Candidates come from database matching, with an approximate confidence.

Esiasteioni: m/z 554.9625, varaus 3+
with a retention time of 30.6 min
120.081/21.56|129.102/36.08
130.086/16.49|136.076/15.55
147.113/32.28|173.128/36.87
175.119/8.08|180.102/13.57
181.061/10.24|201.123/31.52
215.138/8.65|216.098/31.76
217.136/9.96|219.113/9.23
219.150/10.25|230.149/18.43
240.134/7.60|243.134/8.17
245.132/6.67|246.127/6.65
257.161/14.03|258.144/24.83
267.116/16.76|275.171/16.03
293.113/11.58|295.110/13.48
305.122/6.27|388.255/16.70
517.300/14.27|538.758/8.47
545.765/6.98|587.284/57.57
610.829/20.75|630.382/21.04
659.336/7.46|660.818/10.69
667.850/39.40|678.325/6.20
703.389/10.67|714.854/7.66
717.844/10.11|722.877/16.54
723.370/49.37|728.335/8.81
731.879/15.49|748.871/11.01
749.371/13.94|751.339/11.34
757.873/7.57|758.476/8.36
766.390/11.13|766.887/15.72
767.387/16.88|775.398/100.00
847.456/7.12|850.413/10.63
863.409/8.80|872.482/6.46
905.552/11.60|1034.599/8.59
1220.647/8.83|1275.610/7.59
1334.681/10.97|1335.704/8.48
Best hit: ISQNGEEFKLEIQK
Posterior probability: 0.99
Other contenders: n/a
Modifications: none
Theoretical neutral mass: 1661.8625 Da
Explained intensity: 62%
Cleavages seen: 11 of 13
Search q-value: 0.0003
Source protein: Obscurin (PSYICH_LOCUS8494, A0A9P0GFX6)
Residues: 2085-2098
Species: Psylliodes chrysocephalus
What each peak is: 147.113 = y1, 275.171 = y2, 388.255 = y3, 517.300 = y4, 630.382 = y5, 758.476 = y6, 905.552 = y7, 1220.647 = y10, 610.829 = y10++, 667.850 = y11++, 731.879 = y12++, 775.398 = y13++, 201.123 = b2, 1275.610 = b11, 129.102 = y1-H2O, 130.086 = y1-NH3, 257.161 = y2-H2O, 258.144 = y2-NH3, 659.336 = y11-NH3++, 722.877 = y12-H2O++, 723.370 = y12-NH3++, 766.390 = y13-H2O++, 766.887 = y13-NH3++, 173.128 = a2, 215.138 = internal LE-CO, 216.098 = internal SQ, 243.134 = internal LE, 120.081 = imm. F, 767.387 = y13-NH3++ isotope

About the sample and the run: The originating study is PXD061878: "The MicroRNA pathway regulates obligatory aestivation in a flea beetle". Material from Psylliodes chrysocephalus was analysed. The sample: material: whole body, adult females (pool of 4). The peptides result from digestion with trypsin. Tandem mass spectra were obtained on Q Exactive by means of HCD fragmentation.